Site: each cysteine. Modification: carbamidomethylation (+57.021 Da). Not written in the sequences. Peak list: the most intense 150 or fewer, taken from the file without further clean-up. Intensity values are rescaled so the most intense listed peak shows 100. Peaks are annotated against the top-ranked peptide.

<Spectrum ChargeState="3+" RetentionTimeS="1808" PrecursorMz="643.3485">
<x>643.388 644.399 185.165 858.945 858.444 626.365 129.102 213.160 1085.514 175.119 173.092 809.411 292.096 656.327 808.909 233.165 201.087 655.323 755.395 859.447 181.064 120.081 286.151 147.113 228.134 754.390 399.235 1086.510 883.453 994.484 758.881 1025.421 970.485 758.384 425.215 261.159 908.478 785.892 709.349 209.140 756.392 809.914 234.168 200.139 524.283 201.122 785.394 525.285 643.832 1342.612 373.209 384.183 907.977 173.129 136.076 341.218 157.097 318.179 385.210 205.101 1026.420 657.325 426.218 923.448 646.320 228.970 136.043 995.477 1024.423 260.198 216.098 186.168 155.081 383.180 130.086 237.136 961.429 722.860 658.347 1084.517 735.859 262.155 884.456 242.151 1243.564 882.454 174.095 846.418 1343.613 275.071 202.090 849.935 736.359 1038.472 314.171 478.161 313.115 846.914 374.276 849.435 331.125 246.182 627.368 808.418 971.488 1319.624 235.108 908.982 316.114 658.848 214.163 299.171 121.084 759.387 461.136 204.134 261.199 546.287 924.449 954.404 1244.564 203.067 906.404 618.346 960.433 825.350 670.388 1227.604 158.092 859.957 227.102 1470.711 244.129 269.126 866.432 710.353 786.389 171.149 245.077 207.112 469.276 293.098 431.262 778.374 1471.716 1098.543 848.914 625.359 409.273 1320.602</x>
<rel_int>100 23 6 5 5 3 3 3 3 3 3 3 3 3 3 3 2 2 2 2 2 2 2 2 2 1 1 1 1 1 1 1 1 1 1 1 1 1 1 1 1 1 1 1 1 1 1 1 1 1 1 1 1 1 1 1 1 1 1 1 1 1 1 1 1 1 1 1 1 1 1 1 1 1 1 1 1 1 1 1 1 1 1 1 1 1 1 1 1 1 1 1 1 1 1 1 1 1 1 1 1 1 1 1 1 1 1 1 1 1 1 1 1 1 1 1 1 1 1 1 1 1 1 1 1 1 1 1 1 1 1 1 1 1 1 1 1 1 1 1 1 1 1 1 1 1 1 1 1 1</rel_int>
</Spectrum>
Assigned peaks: y1 +K 147.113, y2 +V 246.182, y3 +K 374.276, y5 +ED 618.346, y11^2 658.347, y12^2 +E 722.860, y13^2 +A 758.384, y14^2 +T 808.909, y15^2 +V 858.444, y16^2 +V 907.977, b2 +IV 213.160, y1-H2O 129.102, y1-NH3 130.086, y15-H2O^2 849.435, y15-NH3^2 849.935, b16-H2O^2 882.454, a2 185.165, internal-AEI 314.171, internal-EIR 399.235, a2 isotope 186.168, b2 isotope 214.163, y11^2 isotope 658.848, y13^2 isotope 758.881, y13^2 2nd isotope 759.387, y14^2 isotope 809.411, y14^2 2nd isotope 809.914, y15^2 isotope 858.945, y15^2 2nd isotope 859.447, y16^2 isotope 908.478, y16^2 2nd isotope 908.982
Possible peptides:
* IVVTAEIRPSEDEDKVK | 99%
Modified residues: none
Elemental formula: C83H142N22O30
Bond coverage: 10 of 16
Measured neutral mass: 1927.024 Da
Residues the ladder does not order: I7-D12, E13-D14
Likely also present: AEDSQVMVYSR, 2+, precursor 642.80. Ions: y1 175.119, b2 201.087, b3 316.114, y3 425.215, y4 524.283, y5 655.323, y6 754.390

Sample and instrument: The proteins were cleaved with trypsin. The peptide ions were fragmented by HCD; the mass spectrometer was Orbitrap Exploris 480.